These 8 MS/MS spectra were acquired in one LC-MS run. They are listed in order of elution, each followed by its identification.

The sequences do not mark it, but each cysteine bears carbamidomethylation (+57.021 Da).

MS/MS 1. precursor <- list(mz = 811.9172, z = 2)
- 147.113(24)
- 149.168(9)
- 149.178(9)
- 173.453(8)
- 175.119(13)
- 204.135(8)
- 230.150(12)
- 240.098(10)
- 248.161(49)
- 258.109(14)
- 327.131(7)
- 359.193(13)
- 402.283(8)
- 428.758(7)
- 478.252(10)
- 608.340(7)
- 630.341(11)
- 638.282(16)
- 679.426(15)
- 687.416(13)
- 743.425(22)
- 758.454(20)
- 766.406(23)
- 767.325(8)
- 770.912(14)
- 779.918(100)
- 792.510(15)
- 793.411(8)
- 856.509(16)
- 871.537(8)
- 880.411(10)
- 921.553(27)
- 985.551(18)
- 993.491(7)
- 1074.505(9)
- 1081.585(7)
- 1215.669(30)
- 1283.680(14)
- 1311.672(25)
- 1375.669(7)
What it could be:
- M(ox)RVQVILECTETK: confident
Modifications: oxidation on M1
Formula: C67H119N19O23S2
Bond coverage: 7 of 12
Peak assignments: y1 = 147.113, y2-H2O = 230.150, y2 = 248.161, y3-H2O = 359.193, b7++ = 428.758, y4 = 478.252, b5 = 630.341, y5 = 638.282, b6-CH4SO = 679.426, b6 = 743.425, y6 = 767.325, precursor-CH4SO++ = 779.918, b7-CH4SO = 792.510, b7 = 856.509, y7 = 880.411, b8-CH4SO = 921.553, b8 = 985.551, y8 = 993.491, b9-CH4SO = 1081.585, b11-CH4SO = 1311.672, b11 = 1375.669

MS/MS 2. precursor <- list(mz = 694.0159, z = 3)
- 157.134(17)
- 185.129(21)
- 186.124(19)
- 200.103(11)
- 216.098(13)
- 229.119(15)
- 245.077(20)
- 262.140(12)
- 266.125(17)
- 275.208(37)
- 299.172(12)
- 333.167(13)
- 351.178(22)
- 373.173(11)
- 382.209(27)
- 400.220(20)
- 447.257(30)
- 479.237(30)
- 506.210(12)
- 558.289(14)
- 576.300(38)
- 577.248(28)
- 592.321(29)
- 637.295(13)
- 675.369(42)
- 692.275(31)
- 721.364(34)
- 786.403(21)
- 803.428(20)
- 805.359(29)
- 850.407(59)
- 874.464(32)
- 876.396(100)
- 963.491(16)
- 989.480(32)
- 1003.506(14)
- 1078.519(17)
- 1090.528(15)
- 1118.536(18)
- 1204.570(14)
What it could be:
- NVHQLEELNEAQVEGDKK: confident
Modifications: none
Formula: C87H142N26O33
Bond coverage: 13 of 17
Peak assignments: a2 = 186.124, int. AQ = 200.103, int. VE = 229.119, int. HQ = 266.125, y2 = 275.208, b3-H2O = 333.167, b3 = 351.178, y4 = 447.257, b4 = 479.237, y5-H2O = 558.289, y5 = 576.300, b5 = 592.321, y6 = 675.369, b6 = 721.364, y7-NH3 = 786.403, y7 = 803.428, b7 = 850.407, y8 = 874.464, b8 = 963.491, y9 = 1003.506
Likely also present: IANTIAIDADEDK (2+, m/z 694.85): b2 = 185.129, y2 = 262.140, b3 = 299.172, b4 = 400.220, y4 = 506.210, y5 = 577.248, y6 = 692.275, y7 = 805.359, y8 = 876.396, y9 = 989.480, y10 = 1090.528, y11 = 1204.570

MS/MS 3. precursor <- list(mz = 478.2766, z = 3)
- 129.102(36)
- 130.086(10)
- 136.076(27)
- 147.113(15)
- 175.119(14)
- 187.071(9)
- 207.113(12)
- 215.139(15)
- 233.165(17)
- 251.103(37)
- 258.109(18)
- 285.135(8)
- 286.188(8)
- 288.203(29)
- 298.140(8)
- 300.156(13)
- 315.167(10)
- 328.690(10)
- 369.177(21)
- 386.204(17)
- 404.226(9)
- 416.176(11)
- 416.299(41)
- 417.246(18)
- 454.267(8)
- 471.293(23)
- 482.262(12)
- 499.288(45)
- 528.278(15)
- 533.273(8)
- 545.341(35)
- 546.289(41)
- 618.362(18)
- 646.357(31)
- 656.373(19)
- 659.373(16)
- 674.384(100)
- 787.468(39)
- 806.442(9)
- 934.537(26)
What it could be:
- KADAIFIEELRK: confident
Modifications: none
Formula: C65H109N17O19
Bond coverage: 8 of 11
Peak assignments: y1-H2O = 129.102, y1-NH3 = 130.086, y1 = 147.113, int. AD = 187.071, int. ADA = 258.109, y2-NH3 = 286.188, b3-NH3 = 298.140, int. DAI = 300.156, b3 = 315.167, y5-H2O++ = 328.690, b4-NH3 = 369.177, b4 = 386.204, y3 = 416.299, a5 = 471.293, b5-NH3 = 482.262, b5 = 499.288, int. EELR = 528.278, y4 = 545.341, a6 = 618.362, b6 = 646.357, y5-H2O = 656.373, y5 = 674.384, y6 = 787.468, y7 = 934.537

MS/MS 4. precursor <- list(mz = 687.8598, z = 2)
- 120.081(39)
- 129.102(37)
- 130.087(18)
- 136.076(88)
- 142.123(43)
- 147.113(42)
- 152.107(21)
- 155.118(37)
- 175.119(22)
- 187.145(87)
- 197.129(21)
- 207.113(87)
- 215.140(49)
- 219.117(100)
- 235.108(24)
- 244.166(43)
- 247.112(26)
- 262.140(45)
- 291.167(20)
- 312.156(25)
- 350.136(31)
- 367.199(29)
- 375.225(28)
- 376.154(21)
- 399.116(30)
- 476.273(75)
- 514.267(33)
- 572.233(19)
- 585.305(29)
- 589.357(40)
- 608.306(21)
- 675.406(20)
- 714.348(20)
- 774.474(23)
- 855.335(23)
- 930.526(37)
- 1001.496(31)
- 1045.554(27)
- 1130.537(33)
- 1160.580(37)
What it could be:
- LTDDGGNLLTLDK: confident
Modifications: none
Formula: C58H99N15O23
Bond coverage: 8 of 12
Peak assignments: y1-H2O = 129.102, y1-NH3 = 130.087, y1 = 147.113, a2 = 187.145, b2-H2O = 197.129, b2 = 215.140, y2 = 262.140, b3-H2O = 312.156, y3 = 375.225, y4 = 476.273, y5 = 589.357, y9 = 930.526, y10 = 1045.554, y11 = 1160.580
Likely also present: M(ox)VESSLEAFGYK (2+, m/z 688.82): b2 = 247.112, y3 = 367.199, b3 = 376.154, y4 = 514.267, y5 = 585.305, y6 = 714.348, y9 = 1001.496, y10 = 1130.537

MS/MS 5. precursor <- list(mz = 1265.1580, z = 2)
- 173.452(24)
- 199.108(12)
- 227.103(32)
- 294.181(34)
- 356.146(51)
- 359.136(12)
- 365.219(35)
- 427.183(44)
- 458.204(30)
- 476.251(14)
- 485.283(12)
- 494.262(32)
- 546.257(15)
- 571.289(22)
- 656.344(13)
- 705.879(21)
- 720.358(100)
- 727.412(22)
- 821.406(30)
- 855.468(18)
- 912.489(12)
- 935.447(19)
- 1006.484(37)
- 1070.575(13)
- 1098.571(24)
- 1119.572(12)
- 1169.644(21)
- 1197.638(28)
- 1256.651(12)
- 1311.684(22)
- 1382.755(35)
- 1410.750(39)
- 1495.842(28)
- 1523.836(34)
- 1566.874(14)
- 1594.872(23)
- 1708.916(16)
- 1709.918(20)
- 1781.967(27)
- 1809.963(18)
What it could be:
- INTRLEQGWVNVIANTPEEAFK: confident
Modifications: none
Formula: C113H177N31O35
Bond coverage: 15 of 21
Peak assignments: int. TP = 199.108, int. PE = 227.103, y2 = 294.181, int. PEE = 356.146, y3 = 365.219, int. PEEA = 427.183, y4-H2O = 476.251, b4 = 485.283, y4 = 494.262, b11++ = 656.344, b12++ = 705.879, y6 = 720.358, b6 = 727.412, y7 = 821.406, b7 = 855.468, b8 = 912.489, y8 = 935.447, y9 = 1006.484, a9 = 1070.575, b9 = 1098.571, y10 = 1119.572, a10 = 1169.644, b10 = 1197.638, precursor-NH3++ = 1256.651, b11 = 1311.684, a12 = 1382.755, b12 = 1410.750, a13 = 1495.842, b13 = 1523.836, a14 = 1566.874, b14 = 1594.872, b15 = 1708.916, b15 13C = 1709.918, a16 = 1781.967, b16 = 1809.963

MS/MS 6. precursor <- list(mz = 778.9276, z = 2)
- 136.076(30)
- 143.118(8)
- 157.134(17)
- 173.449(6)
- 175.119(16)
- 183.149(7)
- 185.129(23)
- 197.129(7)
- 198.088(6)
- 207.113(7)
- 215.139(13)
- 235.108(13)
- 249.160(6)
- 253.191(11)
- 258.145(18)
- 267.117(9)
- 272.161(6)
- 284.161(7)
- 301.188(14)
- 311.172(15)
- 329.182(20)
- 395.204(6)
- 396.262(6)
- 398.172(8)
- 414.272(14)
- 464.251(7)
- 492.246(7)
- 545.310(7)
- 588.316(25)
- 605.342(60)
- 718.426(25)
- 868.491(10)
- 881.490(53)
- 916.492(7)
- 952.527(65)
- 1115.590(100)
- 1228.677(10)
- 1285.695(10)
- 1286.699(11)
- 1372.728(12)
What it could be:
- LASGIYAYLPLGYR: confident
Modifications: none
Formula: C75H113N17O19
Bond coverage: 9 of 13
Peak assignments: imm(Y) = 136.076, a2 = 157.134, y1 = 175.119, b2 = 185.129, int. YA-CO = 207.113, int. YA = 235.108, int. SGI = 258.145, b3 = 272.161, a4 = 301.188, b4-H2O = 311.172, b4 = 329.182, y3 = 395.204, int. YAY = 398.172, y5-NH3 = 588.316, y5 = 605.342, y6 = 718.426, y7 = 881.490, y9 = 1115.590, y10 = 1228.677, y11 = 1285.695, y11 13C = 1286.699, y12 = 1372.728

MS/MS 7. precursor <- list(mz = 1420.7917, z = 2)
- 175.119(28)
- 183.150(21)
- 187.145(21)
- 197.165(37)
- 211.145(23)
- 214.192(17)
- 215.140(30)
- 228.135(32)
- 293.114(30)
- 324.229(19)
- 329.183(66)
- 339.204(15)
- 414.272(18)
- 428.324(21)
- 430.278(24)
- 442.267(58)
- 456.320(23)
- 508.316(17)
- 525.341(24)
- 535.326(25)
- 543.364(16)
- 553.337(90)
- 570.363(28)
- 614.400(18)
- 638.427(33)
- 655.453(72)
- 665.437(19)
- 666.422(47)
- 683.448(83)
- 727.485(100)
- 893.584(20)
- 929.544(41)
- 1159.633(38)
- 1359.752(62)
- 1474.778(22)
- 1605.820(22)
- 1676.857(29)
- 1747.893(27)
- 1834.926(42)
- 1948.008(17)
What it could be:
- KITLNLPILSAAMDTVTESDLAIALAR: confident
Modifications: none
Formula: C125H218N32O40S
Bond coverage: 17 of 26
Peak assignments: y1 = 175.119, int. LP-CO = 183.150, int. IT-CO = 187.145, int. LP = 211.145, a2 = 214.192, int. IT = 215.140, int. LN = 228.135, int. LPI = 324.229, int. TLN = 329.183, a4 = 428.324, y4 = 430.278, int. ITLN = 442.267, b4 = 456.320, y5 = 543.364, b5-NH3 = 553.337, b5 = 570.363, y6 = 614.400, a6 = 655.453, b6-H2O = 665.437, b6-NH3 = 666.422, b6 = 683.448, y7 = 727.485, b8 = 893.584, y9 = 929.544, y11 = 1159.633, y13 = 1359.752, y14 = 1474.778, y15 = 1605.820, y16 = 1676.857, y17 = 1747.893, y18 = 1834.926, y19 = 1948.008

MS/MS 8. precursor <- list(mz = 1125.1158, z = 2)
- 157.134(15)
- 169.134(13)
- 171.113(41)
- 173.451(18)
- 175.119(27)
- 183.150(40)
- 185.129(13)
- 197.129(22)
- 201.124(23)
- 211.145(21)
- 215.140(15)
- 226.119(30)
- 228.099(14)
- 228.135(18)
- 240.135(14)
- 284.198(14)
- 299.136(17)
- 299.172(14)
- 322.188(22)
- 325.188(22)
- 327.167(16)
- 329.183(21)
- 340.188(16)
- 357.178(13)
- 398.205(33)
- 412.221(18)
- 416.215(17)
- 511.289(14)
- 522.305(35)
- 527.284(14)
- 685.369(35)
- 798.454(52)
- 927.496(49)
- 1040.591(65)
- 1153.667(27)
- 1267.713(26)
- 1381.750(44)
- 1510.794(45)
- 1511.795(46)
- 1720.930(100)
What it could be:
- VALSGTPIENNLLELYSLFR: confident
Modifications: none
Formula: C103H165N25O31
Bond coverage: 13 of 19
Peak assignments: int. AL-CO = 157.134, b2 = 171.113, y1 = 175.119, int. PI-CO = 183.150, int. AL = 185.129, int. LS = 201.124, int. PI = 211.145, int. NL = 228.135, b3 = 284.198, y2 = 322.188, int. ALSG = 329.183, int. PIE = 340.188, int. IEN = 357.178, b6-H2O = 511.289, y4 = 522.305, y5 = 685.369, y6 = 798.454, y7 = 927.496, y9 = 1153.667, y10 = 1267.713, y11 = 1381.750, y12 = 1510.794, y12 13C = 1511.795, y14 = 1720.930

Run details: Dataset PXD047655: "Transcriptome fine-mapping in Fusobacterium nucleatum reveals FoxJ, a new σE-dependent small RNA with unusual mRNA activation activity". Organism(s): Fusobacterium nucleatum subsp. nucleatum ATCC 23726. The sample was digested using trypsin. The peptide ions were fragmented by HCD; the mass spectrometer was Orbitrap Fusion.